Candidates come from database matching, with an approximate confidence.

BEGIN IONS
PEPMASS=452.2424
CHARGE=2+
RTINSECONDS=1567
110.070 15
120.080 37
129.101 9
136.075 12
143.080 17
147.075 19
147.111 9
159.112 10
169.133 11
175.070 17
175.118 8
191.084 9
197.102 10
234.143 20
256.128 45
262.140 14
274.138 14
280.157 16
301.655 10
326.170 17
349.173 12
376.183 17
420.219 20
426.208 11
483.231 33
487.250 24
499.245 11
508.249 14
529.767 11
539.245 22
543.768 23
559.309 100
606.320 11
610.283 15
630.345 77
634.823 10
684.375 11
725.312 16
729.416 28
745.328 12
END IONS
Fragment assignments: y1 +K 147.111; y2 +S 234.143; y3 +D 349.173; y5 +PL 559.309; y5^2 280.157; y6 +A 630.345; y7 +V 729.416; b2 +SS 175.070; b3 +V 274.138; y1-18 129.101; b3-18 256.128; a2 147.075; internal-PLD 326.170
Potential peptides: {"SSVAPLDSK": "99%"}
Molecular formula: C38H66N10O15
Calculated mass: 902.4709 Da
Matched intensity: 48%
Cleavages seen: 6 of 8
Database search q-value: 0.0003
Precursor neutral mass: 902.470 Da
Order taken from the database: P5-L6

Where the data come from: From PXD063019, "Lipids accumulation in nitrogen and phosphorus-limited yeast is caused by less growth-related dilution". The study covers Yarrowia lipolytica and Rhodotorula toruloides. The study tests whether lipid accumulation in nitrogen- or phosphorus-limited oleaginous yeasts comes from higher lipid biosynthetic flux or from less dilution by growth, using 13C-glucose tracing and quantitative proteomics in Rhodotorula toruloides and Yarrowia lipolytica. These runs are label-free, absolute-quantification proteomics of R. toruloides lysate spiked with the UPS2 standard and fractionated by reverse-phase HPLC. The sample: strain: IFO0880; material: cells; method: label-free data-dependent acquisition, Orbitrap Fusion Lumos. Proteolytic enzyme: trypsin. The technique used to fragment the peptides was HCD.